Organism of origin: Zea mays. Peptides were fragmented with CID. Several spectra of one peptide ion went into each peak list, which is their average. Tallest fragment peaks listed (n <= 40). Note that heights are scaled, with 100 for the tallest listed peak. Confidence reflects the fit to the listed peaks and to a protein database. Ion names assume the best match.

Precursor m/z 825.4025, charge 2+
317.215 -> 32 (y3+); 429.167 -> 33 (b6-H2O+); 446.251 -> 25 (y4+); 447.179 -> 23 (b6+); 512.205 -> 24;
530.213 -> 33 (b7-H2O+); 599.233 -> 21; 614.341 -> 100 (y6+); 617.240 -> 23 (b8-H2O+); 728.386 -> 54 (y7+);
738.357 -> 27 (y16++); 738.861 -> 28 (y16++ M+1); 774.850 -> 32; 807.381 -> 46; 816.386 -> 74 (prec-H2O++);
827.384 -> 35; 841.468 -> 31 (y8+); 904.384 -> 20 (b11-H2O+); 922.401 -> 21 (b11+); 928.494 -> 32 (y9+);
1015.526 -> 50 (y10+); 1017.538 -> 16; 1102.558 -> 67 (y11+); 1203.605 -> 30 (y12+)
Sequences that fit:
1. SSGGGTTSSSLNPAEVAK [confident]
Chemical formula: C66H112N20O29
Share of listed intensity explained: 80%
Cleavages seen: 10 of 17
Residues whose order the peaks leave open: G3-T6, P13-A14, V16-K18